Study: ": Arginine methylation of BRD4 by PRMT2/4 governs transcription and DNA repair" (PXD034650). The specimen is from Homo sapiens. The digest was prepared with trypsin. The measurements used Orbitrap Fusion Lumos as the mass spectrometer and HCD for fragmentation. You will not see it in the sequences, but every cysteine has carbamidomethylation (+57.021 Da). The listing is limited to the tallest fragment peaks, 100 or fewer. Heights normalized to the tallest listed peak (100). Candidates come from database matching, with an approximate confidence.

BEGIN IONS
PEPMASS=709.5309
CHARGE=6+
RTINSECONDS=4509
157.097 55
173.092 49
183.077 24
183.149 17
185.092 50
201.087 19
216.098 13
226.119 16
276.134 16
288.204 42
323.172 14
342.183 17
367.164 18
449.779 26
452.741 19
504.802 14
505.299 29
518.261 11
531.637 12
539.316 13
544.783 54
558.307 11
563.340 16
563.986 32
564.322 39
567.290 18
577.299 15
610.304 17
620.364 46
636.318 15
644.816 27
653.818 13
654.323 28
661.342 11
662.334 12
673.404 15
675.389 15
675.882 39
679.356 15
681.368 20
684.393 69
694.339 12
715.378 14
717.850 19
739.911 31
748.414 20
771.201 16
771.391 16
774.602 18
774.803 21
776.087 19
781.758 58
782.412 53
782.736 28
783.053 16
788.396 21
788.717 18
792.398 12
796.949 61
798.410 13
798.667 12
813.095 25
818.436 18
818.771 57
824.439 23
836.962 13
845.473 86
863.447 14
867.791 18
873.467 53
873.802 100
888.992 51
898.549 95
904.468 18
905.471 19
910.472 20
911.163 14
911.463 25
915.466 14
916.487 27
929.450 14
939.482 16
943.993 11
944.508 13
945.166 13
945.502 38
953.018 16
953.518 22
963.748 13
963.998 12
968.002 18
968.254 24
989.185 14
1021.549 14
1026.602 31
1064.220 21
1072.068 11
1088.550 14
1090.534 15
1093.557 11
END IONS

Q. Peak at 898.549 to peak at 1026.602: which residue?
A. Measured gap 128.053 versus residue mass 128.059: a match to glutamine (Q).

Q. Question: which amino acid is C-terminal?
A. Arginine (R)

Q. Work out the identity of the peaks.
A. 157.097 [int PS-CO]; 173.092 [a2]; 183.077 [b2-H2O]; 185.092 [int PS]; 201.087 [b2]; 216.098 [int SQ]; 226.119 [int PQ]; 276.134 [int QF]; 288.204 [y2]; 323.172 [int PPQ]; 342.183 [int PLM]; 367.164 [b4-H2O]; 449.779 [y7++]; 504.802 [y8-H2O++]; 505.299 [y8-NH3++]; 531.637 [y13+++]; 563.340 [y9++]; 563.986 [y14+++]; 564.322 [y14+++ isotope]; 567.290 [int PQQNV]; 577.299 [b6-H2O]; 620.364 [y10++]; 636.318 [b12-NH3++]; 644.816 [b12++]; 673.404 [y5]; 675.389 [y11-H2O++]; 675.882 [y11-NH3++]; 681.368 [y17+++]; 684.393 [y11++]; 739.911 [y12-NH3++]; 748.414 [y12++]; 781.758 [y20+++]; 796.949 [y13++]; 824.439 [y21+++]; 836.962 [y14-NH3++]; 845.473 [y14++]; 873.467 [y22+++]; 873.802 [y22+++ isotope]; 888.992 [y15++]; 898.549 [y7]; 944.508 [y16-NH3++]; 945.166 [y24+++]; 945.502 [y24+++ isotope]; 953.018 [y16++]; 953.518 [y16++ isotope]; 1021.549 [y17++]; 1026.602 [y8]; 1072.068 [y18++]

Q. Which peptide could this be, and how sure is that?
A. EAPSPLMIHSPQMSQFQSLTHQSPPQQNVQPKKQELR
Assignment confidence: 0.99
Not ruled out: nothing close

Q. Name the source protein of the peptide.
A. Bromodomain-containing protein 4 (BRD4, O60885), residues 1061 to 1097.

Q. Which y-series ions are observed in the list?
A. y2, y5, y7, y8, y9, y10, y11, y12, y13, y14, y15, y16, y17, y18, y20, y21, y22 and y24.